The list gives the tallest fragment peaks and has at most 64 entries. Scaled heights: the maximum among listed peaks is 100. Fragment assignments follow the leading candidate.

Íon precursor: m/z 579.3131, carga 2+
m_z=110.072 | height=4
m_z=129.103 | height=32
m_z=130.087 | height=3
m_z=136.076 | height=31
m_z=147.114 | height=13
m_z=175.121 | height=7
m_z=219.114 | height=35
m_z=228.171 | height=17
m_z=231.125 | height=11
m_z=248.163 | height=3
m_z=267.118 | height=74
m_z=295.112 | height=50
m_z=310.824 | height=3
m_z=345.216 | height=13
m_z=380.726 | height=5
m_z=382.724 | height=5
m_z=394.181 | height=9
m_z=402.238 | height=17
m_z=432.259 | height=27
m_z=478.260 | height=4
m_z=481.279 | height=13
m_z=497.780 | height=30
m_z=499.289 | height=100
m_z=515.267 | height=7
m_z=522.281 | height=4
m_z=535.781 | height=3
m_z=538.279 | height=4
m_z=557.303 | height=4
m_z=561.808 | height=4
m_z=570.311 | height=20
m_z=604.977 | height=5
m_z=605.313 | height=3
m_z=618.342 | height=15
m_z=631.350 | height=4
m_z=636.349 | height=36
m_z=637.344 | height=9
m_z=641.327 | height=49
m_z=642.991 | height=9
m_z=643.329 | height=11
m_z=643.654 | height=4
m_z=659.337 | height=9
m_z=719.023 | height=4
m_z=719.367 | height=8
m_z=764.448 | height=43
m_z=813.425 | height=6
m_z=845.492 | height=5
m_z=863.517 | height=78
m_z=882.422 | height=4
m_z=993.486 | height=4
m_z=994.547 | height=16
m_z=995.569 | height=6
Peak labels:
147.114: y1+
248.163: y2+
345.216: y3+
402.238: y4+
499.289: y5+
636.349: y6+
764.448: y7+
382.724: y7++
863.517: y8+
432.259: y8++
994.547: y9+
497.780: y9++
295.112: b2+
394.181: b3+
522.281: b4+
659.337: b5+
129.103: y1-H2O+
130.087: y1-NH3+
481.279: y5-H2O+
618.342: y6-H2O+
845.492: y8-H2O+
641.327: b5-H2O+
993.486: b9-H2O+
267.118: a2+
570.311: parent-H2O++
228.171: int. VK
110.072: immonium H
136.076: immonium Y
Best candidate: YMVKHPGPTK
ID confidence: high
Molecular formula: C53H84N14O13S; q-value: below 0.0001; From protein: Arylformamidase (DEACI_1601, A0A8S0W2S5); Neutral mass: 1156.612 Da; Stretches of unproven order: none

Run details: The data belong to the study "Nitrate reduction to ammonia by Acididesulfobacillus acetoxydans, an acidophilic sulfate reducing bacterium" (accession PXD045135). Species sampled: Acididesulfobacillus acetoxydans. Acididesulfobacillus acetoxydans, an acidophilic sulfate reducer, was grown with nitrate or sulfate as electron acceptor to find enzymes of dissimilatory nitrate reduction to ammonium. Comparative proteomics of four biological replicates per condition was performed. The sample: strain: DSM 29876; material: cells; medium: anoxic basal medium with glycerol and yeast extract; time: mid-exponential phase; treatment: nitrate as electron acceptor (20 mM nitrate). The protein sample was treated with trypsin for digestion. The mass spectrometer used was Orbitrap Exploris 480, with HCD as the fragmentation method.